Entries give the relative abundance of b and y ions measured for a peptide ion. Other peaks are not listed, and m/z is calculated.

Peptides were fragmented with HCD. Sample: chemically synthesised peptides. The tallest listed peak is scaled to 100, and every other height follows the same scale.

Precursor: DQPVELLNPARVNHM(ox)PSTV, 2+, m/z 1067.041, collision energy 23
BEGIN PEAKS
403.219 25 (y4)
550.254 17 (y5)
792.418 8 (b14^2)
865.936 100 (b15^2)
945.499 25 (y17^2)
957.978 8 (b17^2)
1008.502 17 (b18^2)
1009.528 33 (y18^2)
1224.615 8 (y11)
END PEAKS

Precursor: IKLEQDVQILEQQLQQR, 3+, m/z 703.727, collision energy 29
BEGIN PEAKS
175.119 20 (y1)
242.186 9 (b2)
303.178 33 (y2)
336.693 2 (y5^2)
355.270 3 (b3)
364.203 2 (b6^2)
400.722 5 (y6^2)
413.737 7 (b7^2)
431.236 62 (y3)
465.244 2 (y7^2)
477.766 34 (b8^2)
484.313 3 (b4)
521.786 6 (y8^2)
534.308 17 (b9^2)
544.320 66 (y4)
578.328 2 (y9^2)
590.850 4 (b10^2)
612.372 8 (b5)
672.379 54 (y5)
719.401 4 (b12^2)
727.398 19 (b6)
783.430 27 (b13^2)
800.437 77 (y6)
826.467 32 (b7)
839.972 3 (b14^2)
929.480 100 (y7)
954.525 80 (b8)
1042.564 50 (y8)
1067.609 61 (b9)
1155.648 14 (y9)
1180.694 14 (b10)
1283.707 3 (y10)
1309.736 10 (b11)
1437.795 3 (b12)
END PEAKS

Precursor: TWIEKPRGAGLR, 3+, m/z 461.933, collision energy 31
BEGIN PEAKS
175.119 4 (y1)
288.134 12 (b2)
363.722 4 (y7^2)
427.770 14 (y8^2)
492.291 27 (y9^2)
548.833 100 (y10^2)
641.873 10 (y11^2)
END PEAKS

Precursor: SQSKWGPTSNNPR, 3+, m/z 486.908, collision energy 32
BEGIN PEAKS
136.589 1 (y2^2)
175.119 6 (y1)
216.098 57 (b2)
272.172 32 (y2)
294.148 2 (y5^2)
303.130 6 (b3)
309.156 2 (b5^2)
337.666 1 (b6^2)
386.215 18 (y3)
393.199 31 (y7^2)
421.709 3 (y8^2)
431.225 2 (b4)
500.258 43 (y4)
514.749 13 (y9^2)
578.797 16 (y10^2)
587.290 84 (y5)
617.304 3 (b5)
622.313 85 (y11^2)
674.326 15 (b6)
686.342 2 (y12^2)
688.337 49 (y6)
785.390 52 (y7)
842.411 100 (y8)
872.426 1 (b8)
1028.491 73 (y9)
END PEAKS

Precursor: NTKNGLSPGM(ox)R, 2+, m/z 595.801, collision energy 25
BEGIN PEAKS
175.119 13 (y1)
216.098 34 (b2)
344.193 18 (b3)
458.236 24 (b4)
476.229 50 (y4)
488.256 95 (y9^2)
515.257 5 (b5)
538.779 34 (y10^2)
563.261 61 (y5)
628.341 21 (b6)
676.345 13 (y6)
715.373 21 (b7)
733.366 55 (y7)
847.409 100 (y8)
975.504 18 (y9)
END PEAKS

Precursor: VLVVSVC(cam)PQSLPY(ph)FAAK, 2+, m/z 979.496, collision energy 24
BEGIN PEAKS
147.113 2 (y1)
213.160 15 (b2)
218.150 4 (y2)
289.187 5 (y3)
312.228 35 (b3)
411.297 17 (b4)
436.255 5 (y4)
498.329 16 (b5)
597.397 13 (b6)
601.286 7 (y10^2)
679.285 2 (y5)
681.302 17 (y11^2)
730.836 3 (y12^2)
757.428 17 (b7)
774.352 9 (y13^2)
776.338 60 (y6)
823.886 23 (y14^2)
873.420 11 (y15^2)
889.422 10 (y7)
976.454 11 (y8)
982.539 3 (b9)
1069.571 2 (b10)
1104.513 3 (y9)
1182.655 6 (b11)
1201.565 100 (y10)
1361.596 58 (y11)
1460.664 15 (y12)
1547.696 30 (y13)
1646.765 5 (y14)
1669.806 1 (b14)
END PEAKS

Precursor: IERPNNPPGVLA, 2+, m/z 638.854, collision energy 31
BEGIN PEAKS
203.139 62 (y2)
243.134 9 (b2)
362.690 7 (b6^2)
399.235 20 (b3)
411.217 13 (b7^2)
456.282 10 (y5)
459.743 4 (b8^2)
488.254 43 (b9^2)
537.788 54 (b10^2)
553.334 40 (y6)
594.330 13 (b11^2)
610.331 10 (b5)
724.374 90 (b6)
821.426 10 (b7)
975.501 35 (b9)
1034.574 4 (y10)
1074.569 100 (b10)
1163.617 5 (y11)
END PEAKS

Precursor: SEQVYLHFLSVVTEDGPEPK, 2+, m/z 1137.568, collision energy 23
BEGIN PEAKS
244.166 50 (y2)
345.140 14 (b3)
444.209 15 (b4)
527.282 100 (y5)
607.272 25 (b5)
642.309 8 (y6)
720.356 33 (b6)
777.894 9 (y14^2)
857.415 43 (b7)
872.400 16 (y8)
915.967 22 (y16^2)
965.501 4 (y17^2)
971.468 24 (y9)
1004.484 35 (b8)
1029.531 21 (y18^2)
1070.536 17 (y10)
1117.568 28 (b9)
1157.568 44 (y11)
1204.600 6 (b10)
1270.652 35 (y12)
1303.668 8 (b11)
1402.737 14 (b12)
1417.721 22 (y13)
1554.780 23 (y14)
1747.854 8 (b15)
END PEAKS

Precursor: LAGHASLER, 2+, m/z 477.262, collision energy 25
BEGIN PEAKS
175.119 10 (y1)
185.128 13 (b2)
242.150 3 (b3)
304.162 2 (y2)
356.690 41 (y6^2)
379.209 15 (b4)
385.201 100 (y7^2)
417.246 3 (y3)
420.720 75 (y8^2)
450.246 11 (b5)
504.278 25 (y4)
537.278 2 (b6)
575.315 53 (y5)
650.362 2 (b7)
712.374 6 (y6)
769.395 33 (y7)
779.405 5 (b8)
840.432 7 (y8)
END PEAKS

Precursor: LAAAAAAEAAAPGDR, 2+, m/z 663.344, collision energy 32
BEGIN PEAKS
175.119 20 (y1)
185.128 35 (b2)
256.166 50 (b3)
327.203 31 (b4)
398.240 28 (b5)
444.220 59 (y4)
469.277 24 (b6)
515.257 42 (y5)
540.314 9 (b7)
586.294 46 (y6)
657.331 64 (y7)
669.357 11 (b8)
740.394 8 (b9)
786.374 70 (y8)
811.431 3 (b10)
857.411 100 (y9)
928.448 92 (y10)
999.485 68 (y11)
1070.522 24 (y12)
1141.560 17 (y13)
1212.597 4 (y14)
END PEAKS

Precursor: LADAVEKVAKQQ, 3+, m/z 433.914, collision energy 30
BEGIN PEAKS
147.076 87 (y1)
185.128 28 (b2)
275.135 17 (y2)
300.155 9 (b3)
351.219 6 (y6^2)
371.193 5 (b4)
403.230 19 (y3)
415.740 9 (y7^2)
465.274 24 (y8^2)
470.261 4 (b5)
474.267 37 (y4)
500.793 34 (y9^2)
558.306 66 (y10^2)
573.336 27 (y5)
593.825 100 (y11^2)
599.304 7 (b6)
701.430 25 (y6)
727.398 3 (b7)
830.473 29 (y7)
929.541 6 (y8)
1000.579 2 (y9)
END PEAKS